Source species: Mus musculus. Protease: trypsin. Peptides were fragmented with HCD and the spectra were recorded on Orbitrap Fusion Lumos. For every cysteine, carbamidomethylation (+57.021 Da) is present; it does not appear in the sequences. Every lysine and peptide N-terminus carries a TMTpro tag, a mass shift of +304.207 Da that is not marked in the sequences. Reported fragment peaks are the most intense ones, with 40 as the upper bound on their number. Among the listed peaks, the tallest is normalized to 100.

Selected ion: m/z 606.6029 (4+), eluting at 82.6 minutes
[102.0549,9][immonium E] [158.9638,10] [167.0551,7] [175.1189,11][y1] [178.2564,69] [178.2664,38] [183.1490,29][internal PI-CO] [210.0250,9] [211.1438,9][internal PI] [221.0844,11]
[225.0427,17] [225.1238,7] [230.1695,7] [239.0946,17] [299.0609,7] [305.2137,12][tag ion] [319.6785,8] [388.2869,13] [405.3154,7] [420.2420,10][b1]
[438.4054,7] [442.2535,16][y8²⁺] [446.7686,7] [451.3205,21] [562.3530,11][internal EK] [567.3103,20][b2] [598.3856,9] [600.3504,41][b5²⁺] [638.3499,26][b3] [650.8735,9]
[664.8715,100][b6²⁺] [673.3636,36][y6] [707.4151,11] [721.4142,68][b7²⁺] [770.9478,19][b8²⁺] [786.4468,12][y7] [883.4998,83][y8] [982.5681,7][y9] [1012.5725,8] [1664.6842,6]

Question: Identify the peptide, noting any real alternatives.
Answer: DFAEKELVPIAAQLDR
Confidence: 99%

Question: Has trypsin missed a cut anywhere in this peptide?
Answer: Number missed: 1, directly after K5.

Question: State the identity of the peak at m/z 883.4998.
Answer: m/z 883.4998 represents y8, namely the last 8 residues (PIAAQLDR), charge 1+.

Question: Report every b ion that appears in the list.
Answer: b1, b2, b3, b5, b6, b7 and b8.